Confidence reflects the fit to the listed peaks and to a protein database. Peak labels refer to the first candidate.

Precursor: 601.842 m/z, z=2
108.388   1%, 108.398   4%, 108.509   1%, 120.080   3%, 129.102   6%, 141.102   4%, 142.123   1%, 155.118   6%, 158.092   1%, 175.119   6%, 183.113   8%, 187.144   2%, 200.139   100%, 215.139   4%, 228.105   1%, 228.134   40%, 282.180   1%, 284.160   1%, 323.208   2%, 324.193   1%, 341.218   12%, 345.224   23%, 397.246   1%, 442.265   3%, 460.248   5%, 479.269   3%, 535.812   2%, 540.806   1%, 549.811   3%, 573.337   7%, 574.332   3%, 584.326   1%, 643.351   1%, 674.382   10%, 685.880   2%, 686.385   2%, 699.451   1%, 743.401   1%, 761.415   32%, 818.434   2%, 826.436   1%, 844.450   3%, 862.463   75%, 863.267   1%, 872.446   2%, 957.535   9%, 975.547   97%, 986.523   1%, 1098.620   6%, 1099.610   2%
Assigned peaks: y1 at 175.119; y3 at 345.224; y4 at 460.248; y5 at 573.337; y6 at 674.382; y7 at 761.415; y8 at 862.463; y9 at 975.547; b2 at 228.134; b3 at 341.218; b4 at 442.265; y1-17 at 158.092; y7-18 at 743.401; y8-18 at 844.450; y9-18 at 957.535; y9-18^2 at 479.269; y10-18^2 at 535.812; b3-18 at 323.208; b3-17 at 324.193; a2 at 200.139; int. LT-28 at 187.144; int. LT at 215.139
Best candidate: NILTSTLDGLR (prob. 99%)
PTMs: none
Molecular formula: C51H91N15O18
Monoisotopic mass: 1201.6667 Da
Share of listed intensity explained: 86%
Bonds covered: 8 of 10
Source protein: 2-amino-3-ketobutyrate coenzyme A ligase (kbl, B2ULD3)

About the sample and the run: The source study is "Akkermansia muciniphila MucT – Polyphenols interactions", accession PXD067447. The sample under study is from Akkermansia muciniphila ATCC BAA-835. The digest was prepared with trypsin. Precursors were fragmented using HCD; instrument: Orbitrap Exploris 480.